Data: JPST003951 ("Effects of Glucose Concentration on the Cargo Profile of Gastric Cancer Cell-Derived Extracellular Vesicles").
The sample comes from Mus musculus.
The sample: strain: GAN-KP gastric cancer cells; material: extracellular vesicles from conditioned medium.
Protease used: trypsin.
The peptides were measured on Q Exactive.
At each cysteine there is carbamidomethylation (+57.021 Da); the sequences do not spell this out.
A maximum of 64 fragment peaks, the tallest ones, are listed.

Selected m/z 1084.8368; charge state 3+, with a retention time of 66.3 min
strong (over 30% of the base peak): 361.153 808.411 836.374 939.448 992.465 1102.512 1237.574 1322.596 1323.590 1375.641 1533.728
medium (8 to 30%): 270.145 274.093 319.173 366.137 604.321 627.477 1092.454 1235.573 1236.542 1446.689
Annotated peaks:
1102.512  y9
808.411  y7
1323.590  y26-17^2
1533.728  y14
939.448  y8
1375.641  y12
1092.454  b11
1446.689  y13
604.321  y5
Interpretation: CSTQLGMEGGAIADSQISASSVYMGFMGLQR - 0.90
Formula: C135H218N38O47S4
Calculated mass: 3251.4719 Da
Precursor mass error: +5.1 ppm
Precursor neutral mass: 3251.489 Da
Order not shown by the fragments: C1-A11, I12-I17, S20-V22, G25-F26, M27-R31